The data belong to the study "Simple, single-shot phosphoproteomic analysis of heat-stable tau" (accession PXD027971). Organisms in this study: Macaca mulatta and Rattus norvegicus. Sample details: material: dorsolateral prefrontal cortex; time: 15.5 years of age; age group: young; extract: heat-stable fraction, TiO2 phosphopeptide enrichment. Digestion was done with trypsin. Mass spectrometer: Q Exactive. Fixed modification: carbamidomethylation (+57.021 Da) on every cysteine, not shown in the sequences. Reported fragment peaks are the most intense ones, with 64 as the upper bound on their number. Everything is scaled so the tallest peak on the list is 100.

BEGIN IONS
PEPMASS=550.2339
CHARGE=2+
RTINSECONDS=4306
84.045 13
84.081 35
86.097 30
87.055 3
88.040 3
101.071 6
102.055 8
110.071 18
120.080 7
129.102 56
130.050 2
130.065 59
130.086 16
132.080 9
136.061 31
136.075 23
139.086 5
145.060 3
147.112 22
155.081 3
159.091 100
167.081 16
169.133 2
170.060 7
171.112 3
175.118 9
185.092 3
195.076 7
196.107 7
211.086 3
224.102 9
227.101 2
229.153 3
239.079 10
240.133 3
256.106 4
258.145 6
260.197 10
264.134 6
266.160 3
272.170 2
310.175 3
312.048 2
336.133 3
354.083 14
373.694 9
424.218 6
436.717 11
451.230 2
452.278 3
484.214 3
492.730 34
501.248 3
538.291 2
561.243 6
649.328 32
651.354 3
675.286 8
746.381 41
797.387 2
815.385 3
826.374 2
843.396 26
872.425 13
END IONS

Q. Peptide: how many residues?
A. 8 residues.

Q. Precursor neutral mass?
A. Evaluating 2 × (m/z − 1.00728) gives 1098.453 Da.

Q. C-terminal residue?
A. K (lysine).

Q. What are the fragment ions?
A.
  147.112 y1
  310.175 y2
  424.218 y3
  649.328 y5
  746.381 y6
  373.694 y6^2
  354.083 b2
  129.102 y1-H2O
  130.086 y1-NH3
  256.106 b2-H3PO4
  501.248 precursor-H3PO4^2
  84.045 imm(Q-NH3)
  84.081 imm(K-NH3)
  87.055 imm(N)
  101.071 imm(Q)
  136.075 imm(Y)
  159.091 imm(W)

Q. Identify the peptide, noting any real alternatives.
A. WS(+79.97)PPQNYK
Certainty: 0.99
Other candidates: none

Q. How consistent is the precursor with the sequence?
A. The calculated m/z comes out at 550.2341, for an error of -0.3 ppm.

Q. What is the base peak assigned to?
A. Peak m/z 159.091 -> imm(W): the immonium ion of tryptophan.

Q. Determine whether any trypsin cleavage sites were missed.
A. None.